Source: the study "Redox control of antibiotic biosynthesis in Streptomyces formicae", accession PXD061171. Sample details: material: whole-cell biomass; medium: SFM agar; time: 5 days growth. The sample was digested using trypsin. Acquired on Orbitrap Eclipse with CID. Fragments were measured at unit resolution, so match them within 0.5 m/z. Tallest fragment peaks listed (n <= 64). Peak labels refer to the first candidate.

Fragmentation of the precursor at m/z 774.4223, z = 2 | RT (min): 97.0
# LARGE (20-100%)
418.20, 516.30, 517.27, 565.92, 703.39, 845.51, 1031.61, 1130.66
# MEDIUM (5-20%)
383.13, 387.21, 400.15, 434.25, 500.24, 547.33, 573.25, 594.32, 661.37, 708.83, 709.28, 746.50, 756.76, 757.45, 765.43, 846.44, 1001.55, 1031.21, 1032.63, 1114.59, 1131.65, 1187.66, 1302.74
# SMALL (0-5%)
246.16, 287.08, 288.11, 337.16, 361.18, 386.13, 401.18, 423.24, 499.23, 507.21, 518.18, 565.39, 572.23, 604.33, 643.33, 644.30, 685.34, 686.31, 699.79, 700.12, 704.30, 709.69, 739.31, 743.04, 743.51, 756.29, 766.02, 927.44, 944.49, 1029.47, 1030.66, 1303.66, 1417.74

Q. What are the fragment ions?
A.
246.16	y2 +NL
361.18	y3 +D
418.20	y4 +G
517.27	y5 +V
703.39	y6 +W
944.49	y9 +GIA
1001.55	y10 +G
1114.59	y11 +I
434.25	b1 +(tmtpro)-E
547.33	b2 +I
604.33	b3 +G
661.37	b4 +G
845.51	b6 +IA
1031.61	b7 +W
1130.66	b8 +V
1187.66	b9 +G
1302.74	b10 +D
400.15	y4-H2O
499.23	y5-H2O
500.24	y5-NH3
685.34	y6-H2O
756.29	y7-H2O
927.44	y9-NH3
643.33	b4-H2O
746.50	a5
765.43	parent-H2O++
518.18	y5 iso1
704.30	y6 iso1
846.44	b6 iso1
1032.63	b7 iso1
1131.65	b8 iso1
1303.66	b10 iso1

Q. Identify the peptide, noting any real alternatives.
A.
#1 (tmtpro)-EIGGIAWVGDNL: 99%